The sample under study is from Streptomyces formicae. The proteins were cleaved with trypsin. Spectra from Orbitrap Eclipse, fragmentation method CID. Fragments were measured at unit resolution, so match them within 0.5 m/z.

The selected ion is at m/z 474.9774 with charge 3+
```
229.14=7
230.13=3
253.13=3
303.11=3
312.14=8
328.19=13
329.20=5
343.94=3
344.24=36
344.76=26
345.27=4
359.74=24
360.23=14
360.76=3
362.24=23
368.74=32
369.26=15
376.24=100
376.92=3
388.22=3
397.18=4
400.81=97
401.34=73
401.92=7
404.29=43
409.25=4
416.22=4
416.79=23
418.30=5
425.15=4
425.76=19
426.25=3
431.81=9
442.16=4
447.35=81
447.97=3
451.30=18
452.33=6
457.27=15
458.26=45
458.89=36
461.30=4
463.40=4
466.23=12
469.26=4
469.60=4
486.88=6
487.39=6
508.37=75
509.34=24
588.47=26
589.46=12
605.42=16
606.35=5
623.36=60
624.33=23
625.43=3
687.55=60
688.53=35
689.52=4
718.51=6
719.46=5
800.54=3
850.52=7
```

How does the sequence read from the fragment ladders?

The neutral mass is 1421.910 Da for the 3+ precursor at m/z 474.9774.

From the C-terminus, the y series, with water plus one proton (19.018) as its origin:
y1 451.30: +432.28 = K(+304.21)
y2 508.37: +57.07 = G
y3 623.36: +114.99 = D
Beyond the last y ion, up to the whole peptide (MH+): 799.56 = a stretch of undetermined residues

b ions, from the N-terminus, starting at a proton (1.007):
b1 404.29: +403.28 = V with the terminal +304.21
b3 588.47: +184.18 = a gap that fits A + L/I, or P + S (order open)
b4 687.55: +99.08 = V
b5 800.54: +112.99 = L/I
Subtract the last b ion from the whole peptide (MH+, less water): 604.37 = a stretch of undetermined residues

What the steps support is (tmtpro)-V{184.18}VLDGK(tmtpro); they leave the rest open. Any L could be I.

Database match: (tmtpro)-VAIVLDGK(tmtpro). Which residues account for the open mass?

184.18 = AI (calculated 184.121)
Calculated mass 1421.910 Da; observed 1421.910 Da.

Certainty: 99%
Peak labels: 451.30 y1, 508.37 y2, 623.36 y3, 368.74 y4++, 418.30 y5++, 404.29 b1, 588.47 b3, 687.55 b4, 344.24 b4++, 800.54 b5, 400.81 b5++, 458.26 b6++, 486.88 b7++, 605.42 y3-H2O, 359.74 y4-H2O++, 457.27 b2-H2O, 376.24 a1, 447.35 a2, 452.33 y1 M+1, 509.34 y2 M+1, 589.46 b3 M+1, 624.33 y3 M+1, 688.53 b4 M+1